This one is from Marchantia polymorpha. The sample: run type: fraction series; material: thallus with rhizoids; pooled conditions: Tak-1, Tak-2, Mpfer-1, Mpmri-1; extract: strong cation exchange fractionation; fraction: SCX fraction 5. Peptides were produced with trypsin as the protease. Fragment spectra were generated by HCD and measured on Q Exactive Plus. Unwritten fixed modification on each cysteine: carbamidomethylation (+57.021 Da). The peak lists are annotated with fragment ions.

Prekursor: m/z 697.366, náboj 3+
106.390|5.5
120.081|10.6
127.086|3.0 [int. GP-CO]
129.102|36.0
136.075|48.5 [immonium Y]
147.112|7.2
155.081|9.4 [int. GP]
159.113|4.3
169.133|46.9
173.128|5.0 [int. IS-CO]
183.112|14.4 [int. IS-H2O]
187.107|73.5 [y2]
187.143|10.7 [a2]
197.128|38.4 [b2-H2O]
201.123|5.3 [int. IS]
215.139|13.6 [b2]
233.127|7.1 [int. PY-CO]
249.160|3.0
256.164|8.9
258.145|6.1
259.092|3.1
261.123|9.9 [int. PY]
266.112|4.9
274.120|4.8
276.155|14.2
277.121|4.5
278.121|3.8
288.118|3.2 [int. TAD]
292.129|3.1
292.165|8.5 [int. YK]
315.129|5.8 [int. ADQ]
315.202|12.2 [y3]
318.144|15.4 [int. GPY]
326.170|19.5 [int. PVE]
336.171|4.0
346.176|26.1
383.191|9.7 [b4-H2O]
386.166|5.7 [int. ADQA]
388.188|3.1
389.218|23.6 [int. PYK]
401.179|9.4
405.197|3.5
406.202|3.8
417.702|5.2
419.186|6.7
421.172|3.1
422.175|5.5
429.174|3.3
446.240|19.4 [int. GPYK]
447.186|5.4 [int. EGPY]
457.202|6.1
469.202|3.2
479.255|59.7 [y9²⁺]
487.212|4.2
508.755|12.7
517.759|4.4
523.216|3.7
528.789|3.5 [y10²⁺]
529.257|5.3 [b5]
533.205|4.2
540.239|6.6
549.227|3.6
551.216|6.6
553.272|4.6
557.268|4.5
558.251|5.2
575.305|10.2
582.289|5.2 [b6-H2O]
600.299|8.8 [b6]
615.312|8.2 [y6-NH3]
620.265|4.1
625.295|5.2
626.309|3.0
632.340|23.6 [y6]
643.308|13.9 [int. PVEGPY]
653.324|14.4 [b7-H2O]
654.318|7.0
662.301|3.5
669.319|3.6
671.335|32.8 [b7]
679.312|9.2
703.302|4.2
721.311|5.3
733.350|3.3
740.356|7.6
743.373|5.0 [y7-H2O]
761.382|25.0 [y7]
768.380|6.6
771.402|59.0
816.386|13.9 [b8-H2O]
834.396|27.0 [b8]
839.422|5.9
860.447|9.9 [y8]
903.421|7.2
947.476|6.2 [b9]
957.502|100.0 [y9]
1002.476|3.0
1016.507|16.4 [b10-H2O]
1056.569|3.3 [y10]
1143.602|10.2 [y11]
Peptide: LTADQAAYISVPVEGPYKPA
Match probability: 99%
Mods: none
Molecular formula: C96H148N22O30
Calculated mass: 2089.0732 Da
Intensity explained: 62%
Cleavages seen: 13 of 19
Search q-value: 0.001
Protein: Adenosylhomocysteinase (AXG93_4360s1170, A0A176W2L4)
Organism: Marchantia polymorpha
Observed mass: 2089.076 Da
Termini: one end was not made by the enzyme